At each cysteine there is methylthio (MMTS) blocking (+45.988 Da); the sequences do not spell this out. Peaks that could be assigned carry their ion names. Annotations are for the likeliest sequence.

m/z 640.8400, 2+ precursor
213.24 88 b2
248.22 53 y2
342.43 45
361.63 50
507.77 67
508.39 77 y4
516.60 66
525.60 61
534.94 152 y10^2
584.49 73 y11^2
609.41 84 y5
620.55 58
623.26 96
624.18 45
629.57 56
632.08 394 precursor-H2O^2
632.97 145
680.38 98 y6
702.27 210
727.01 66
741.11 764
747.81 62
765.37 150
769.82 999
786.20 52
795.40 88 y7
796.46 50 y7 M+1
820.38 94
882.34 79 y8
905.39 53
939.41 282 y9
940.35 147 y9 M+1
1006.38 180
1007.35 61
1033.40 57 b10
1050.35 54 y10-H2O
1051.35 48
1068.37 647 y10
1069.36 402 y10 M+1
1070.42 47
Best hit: LVEGSDATFITK
ID confidence: 99%
Modified residues: none | Chemical formula: C57H93N13O20 | Calculated monoisotopic mass: 1279.6660 Da | Backbone bonds with an ion: 9 of 11 | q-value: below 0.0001 | From protein: non-specific serine/threonine protein kinase (BEMITA_LOCUS3582, A0A9P0G4C6) | Species: Bemisia tabaci

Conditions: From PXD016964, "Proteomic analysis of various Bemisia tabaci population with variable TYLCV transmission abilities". The sample comes from Bemisia tabaci. Recorded for this sample: material: whole adult insects; medium: cotton seedlings. Protease for the digest: trypsin. Data acquired on LTQ Orbitrap Velos. The fragment scans are low resolution (about ±0.5 m/z).